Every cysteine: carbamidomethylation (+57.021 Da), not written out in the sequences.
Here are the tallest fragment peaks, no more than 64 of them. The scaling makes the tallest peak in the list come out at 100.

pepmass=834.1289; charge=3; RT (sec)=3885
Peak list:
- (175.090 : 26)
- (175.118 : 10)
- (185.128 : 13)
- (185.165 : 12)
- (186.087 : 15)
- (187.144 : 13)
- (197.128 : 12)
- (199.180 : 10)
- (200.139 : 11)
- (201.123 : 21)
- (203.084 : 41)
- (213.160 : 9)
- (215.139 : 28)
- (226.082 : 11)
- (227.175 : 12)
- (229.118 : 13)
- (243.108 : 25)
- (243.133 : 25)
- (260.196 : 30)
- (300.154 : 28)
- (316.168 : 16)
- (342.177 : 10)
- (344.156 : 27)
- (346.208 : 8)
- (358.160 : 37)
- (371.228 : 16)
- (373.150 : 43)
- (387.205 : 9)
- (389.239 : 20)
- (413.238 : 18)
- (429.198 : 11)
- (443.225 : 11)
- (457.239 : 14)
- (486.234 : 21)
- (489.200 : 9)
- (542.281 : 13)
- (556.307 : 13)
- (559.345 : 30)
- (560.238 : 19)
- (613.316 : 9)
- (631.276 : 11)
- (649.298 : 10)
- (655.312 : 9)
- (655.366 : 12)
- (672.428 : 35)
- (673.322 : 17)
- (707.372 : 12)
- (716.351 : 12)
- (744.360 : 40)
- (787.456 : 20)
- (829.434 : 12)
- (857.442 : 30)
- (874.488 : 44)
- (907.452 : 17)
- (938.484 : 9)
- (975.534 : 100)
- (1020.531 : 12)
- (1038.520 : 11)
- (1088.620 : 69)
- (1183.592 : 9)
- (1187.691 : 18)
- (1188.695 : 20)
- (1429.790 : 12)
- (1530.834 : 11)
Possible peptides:
  AMLEDIAILTGGQVITSDLGLELK - 90%
PTMs: none; Chemical formula: C110H190N26O37S; Precursor error: +5.7 ppm; Cleavages seen: 17 of 23; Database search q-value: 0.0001; Organism: Acetivibrio thermocellus; Measured neutral mass: 2499.365 Da
Annotated peaks:
175.090	a2
185.128	internal-IA
185.165	internal-VI-CO
186.087	internal-GQ
187.144	internal-LT-CO
197.128	internal-LT-H2O
199.180	internal-IL-CO
201.123	internal-DI-CO
203.084	b2
213.160	internal-VI
215.139	internal-LT
227.175	internal-IL
229.118	internal-DI
243.108	internal-GGQ
243.133	internal-LE
260.196	y2
300.154	internal-DIA
316.168	b3
342.177	internal-GGQV
344.156	internal-TGGQ
358.160	internal-LED
371.228	y3-H2O
389.239	y3
413.238	internal-DIAI
429.198	internal-EDIA
489.200	internal-MLED
559.345	y5
560.238	b5
655.312	b6-H2O
672.428	y6
673.322	b6
744.360	b7
787.456	y7
857.442	b8
874.488	y8
975.534	y9
1088.620	y10
1187.691	y11
1188.695	y11 iso1
1429.790	y14
1530.834	y15

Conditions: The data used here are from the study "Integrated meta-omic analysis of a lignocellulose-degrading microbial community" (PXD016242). Experimental condition: organism: SEM1b microbial consortium (Ruminiclostridium thermocellum, Coprothermobacter proteolyticus, Methanothermobacter thermautotrophicus and others); material: cells from culture; medium: spruce cellulose medium; time: 18 h. Proteolytic enzyme: trypsin. Fragmentation: HCD; instrument: Q Exactive.